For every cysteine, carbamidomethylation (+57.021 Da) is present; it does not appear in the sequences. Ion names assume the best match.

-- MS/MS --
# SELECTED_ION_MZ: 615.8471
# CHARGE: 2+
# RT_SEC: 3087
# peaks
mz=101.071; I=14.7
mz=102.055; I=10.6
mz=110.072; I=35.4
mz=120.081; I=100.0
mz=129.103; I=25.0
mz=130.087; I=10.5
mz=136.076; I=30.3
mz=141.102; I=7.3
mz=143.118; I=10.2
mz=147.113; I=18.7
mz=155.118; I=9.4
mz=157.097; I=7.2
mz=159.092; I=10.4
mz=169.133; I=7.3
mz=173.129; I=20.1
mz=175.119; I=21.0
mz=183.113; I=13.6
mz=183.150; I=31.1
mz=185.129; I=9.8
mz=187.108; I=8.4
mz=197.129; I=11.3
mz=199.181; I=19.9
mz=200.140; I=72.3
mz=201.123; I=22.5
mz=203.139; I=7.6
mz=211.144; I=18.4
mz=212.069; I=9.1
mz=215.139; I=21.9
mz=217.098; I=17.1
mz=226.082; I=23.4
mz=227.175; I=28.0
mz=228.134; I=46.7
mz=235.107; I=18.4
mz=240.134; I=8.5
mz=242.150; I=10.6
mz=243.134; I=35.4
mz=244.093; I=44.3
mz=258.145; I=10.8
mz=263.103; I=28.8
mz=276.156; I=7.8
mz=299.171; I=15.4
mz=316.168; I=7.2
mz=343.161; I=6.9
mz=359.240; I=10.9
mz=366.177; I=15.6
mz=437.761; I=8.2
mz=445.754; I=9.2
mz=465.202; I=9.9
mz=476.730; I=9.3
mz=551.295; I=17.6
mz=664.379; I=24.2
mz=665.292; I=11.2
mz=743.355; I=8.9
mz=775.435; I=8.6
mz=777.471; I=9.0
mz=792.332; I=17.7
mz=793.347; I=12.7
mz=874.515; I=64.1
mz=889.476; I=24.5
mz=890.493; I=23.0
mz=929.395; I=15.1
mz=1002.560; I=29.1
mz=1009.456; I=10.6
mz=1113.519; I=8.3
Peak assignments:
imm(F)	120.08
y8+	874.52
b2+	244.09
y6+	664.38
b2-H2O+	226.08
y1+	175.12
y5+	551.30
a1+	102.06
y8++	437.76
Sequence: ENLPIIAFGTR - 99%
Mods: none
Formula: C56H91N15O16
Monoisotopic mass: 1229.6768 Da
Mass error: +2.3 ppm
Explained intensity: 25%
Backbone bonds with an ion: 5 of 10
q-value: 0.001
Organism: Saccharomyces cerevisiae
Order taken from the database: E1-N2, P4-I5, A7-T10

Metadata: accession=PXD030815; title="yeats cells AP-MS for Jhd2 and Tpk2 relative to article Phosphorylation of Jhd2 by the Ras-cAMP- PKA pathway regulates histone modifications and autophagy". Organism of origin: Saccharomyces cerevisiae. Sample conditions: material: affinity-purified protein complexes from cell lysate; medium: YPD rich medium; time: grown to OD600 1.0; extract: anti-FLAG or IgG bead affinity purification, on-bead trypsin digest. enzyme=trypsin. Instrument used: Q Exactive HF. Fragmentation used: HCD.